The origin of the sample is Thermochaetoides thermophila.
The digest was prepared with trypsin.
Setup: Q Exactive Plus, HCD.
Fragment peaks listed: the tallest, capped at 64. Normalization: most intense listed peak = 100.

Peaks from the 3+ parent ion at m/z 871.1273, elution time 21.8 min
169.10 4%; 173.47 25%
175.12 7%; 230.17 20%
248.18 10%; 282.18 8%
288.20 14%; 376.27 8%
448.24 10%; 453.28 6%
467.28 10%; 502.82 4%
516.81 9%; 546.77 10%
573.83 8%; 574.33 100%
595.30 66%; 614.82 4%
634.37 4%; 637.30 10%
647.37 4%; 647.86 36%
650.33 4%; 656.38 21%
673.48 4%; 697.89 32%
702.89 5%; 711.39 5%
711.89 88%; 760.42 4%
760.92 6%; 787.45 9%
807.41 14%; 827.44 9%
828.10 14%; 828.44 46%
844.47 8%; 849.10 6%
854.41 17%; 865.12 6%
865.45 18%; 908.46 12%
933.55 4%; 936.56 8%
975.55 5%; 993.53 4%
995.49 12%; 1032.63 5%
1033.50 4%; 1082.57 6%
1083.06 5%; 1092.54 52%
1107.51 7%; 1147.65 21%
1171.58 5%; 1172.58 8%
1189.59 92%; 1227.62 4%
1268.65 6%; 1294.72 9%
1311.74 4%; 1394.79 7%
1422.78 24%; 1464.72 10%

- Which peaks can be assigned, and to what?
  175.12 [y1]; 637.30 [y6]; 807.41 [y8]; 908.46 [y9]; 995.49 [y10]; 1092.54 [y11]; 546.77 [y11++]; 1189.59 [y12]; 595.30 [y12++]; 1464.72 [y14]; 1082.57 [y19++]; 448.24 [b1]; 933.55 [b4]; 467.28 [b4++]; 1032.63 [b5]; 516.81 [b5++]; 1147.65 [b6]; 574.33 [b6++]; 1294.72 [b7]; 647.86 [b7++]; 1422.78 [b8]; 711.89 [b8++]; 760.42 [b9++]; 1171.58 [y12-H2O]; 1172.58 [y12-NH3]; 650.33 [y13-H2O++]; 702.89 [b8-H2O++]; 1394.79 [a8]; 865.12 [p-H2O+++]; 865.45 [p-NH3+++]; 230.17 [tag ion]; 760.92 [b9++ iso1]

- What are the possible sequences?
  [TMT6plex]-W[Dioxidation]K[TMT6plex]GAVDFQPPSTGLGNYAGR, probability 90%

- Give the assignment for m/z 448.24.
  Ion b1 is the peak at m/z 448.24: the first residue (W), charge 1+.